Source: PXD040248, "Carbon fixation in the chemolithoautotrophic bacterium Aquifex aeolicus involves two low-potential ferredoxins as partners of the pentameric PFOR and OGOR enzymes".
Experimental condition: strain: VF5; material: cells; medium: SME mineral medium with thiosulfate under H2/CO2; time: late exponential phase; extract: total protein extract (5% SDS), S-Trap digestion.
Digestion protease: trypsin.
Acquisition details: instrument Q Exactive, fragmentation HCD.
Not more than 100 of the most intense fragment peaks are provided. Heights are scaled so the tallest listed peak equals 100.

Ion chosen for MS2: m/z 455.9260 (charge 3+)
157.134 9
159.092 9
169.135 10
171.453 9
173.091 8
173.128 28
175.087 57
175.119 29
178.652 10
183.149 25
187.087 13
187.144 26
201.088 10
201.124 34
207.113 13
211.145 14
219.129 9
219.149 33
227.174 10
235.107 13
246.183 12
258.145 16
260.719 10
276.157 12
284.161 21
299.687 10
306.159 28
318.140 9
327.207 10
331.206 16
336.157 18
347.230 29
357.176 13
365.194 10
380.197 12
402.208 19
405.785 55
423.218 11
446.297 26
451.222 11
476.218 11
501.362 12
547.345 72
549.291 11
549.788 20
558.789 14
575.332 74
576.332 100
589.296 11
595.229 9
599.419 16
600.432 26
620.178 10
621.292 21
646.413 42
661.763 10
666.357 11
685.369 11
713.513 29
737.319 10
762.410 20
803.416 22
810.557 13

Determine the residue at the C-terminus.
The residue is lysine (K).

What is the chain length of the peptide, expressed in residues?
Its length is 13 residues.

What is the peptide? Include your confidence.
YATLGDVVTVTVK [0.99]

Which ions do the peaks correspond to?
a2 (207.113), b2 (235.107), y2 (246.183), b3-H2O (318.140), b3 (336.157), y3 (347.230), y4 (446.297), y5 (547.345), b6 (621.292), y6 (646.413)

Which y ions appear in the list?
y2, y3, y4, y5 and y6.

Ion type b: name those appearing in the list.
b2, b3 and b6.

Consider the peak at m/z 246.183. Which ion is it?
You are looking at y2 at m/z 246.183, which corresponds to the last 2 residues (VK), charge 1+.

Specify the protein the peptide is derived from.
Large ribosomal subunit protein uL14 (rplN, O67570), residues 31 to 43.